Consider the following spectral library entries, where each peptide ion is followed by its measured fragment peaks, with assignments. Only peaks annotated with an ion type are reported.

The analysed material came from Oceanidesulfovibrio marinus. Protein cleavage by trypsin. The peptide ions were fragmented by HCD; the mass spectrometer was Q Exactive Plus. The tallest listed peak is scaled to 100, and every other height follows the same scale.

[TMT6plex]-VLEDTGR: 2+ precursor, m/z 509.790
102.0553,10 [imm(E)]
112.0870,14 [imm(R-17)]
158.0920,23 [y(1)-17]
175.1186,100 [y(1)]
230.1697,54 [intact tag]
301.2431,5 [a(1)]
329.2378,7 [b(1)]
442.3209,9 [b(2)]
448.2146,7 [y(4)]
500.7848,10 [precursor-18^2]
571.3644,7 [b(3)]
690.3394,5 [y(6)]
816.4675,6 [a(6)]
826.4462,8 [b(6)-18]
844.4617,15 [b(6)]
Confidence: very likely

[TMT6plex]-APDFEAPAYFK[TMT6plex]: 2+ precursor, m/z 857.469
102.0554,6 [imm(E)]
120.0809,36 [imm(F)]
136.0756,15 [imm(Y)]
230.1700,100 [intact tag]
273.2121,30 [a(1)]
301.2068,79 [b(1)]
376.2751,60 [y(1)]
513.2875,38 [b(3)]
523.3430,13 [y(2)]
686.4107,7 [y(3)]
789.3975,11 [b(5)]
854.4981,31 [y(5)]
860.4345,13 [b(6)]
925.5334,11 [y(6)]
1201.6448,16 [y(8)]
1413.7245,20 [y(10)]
Confidence: near certain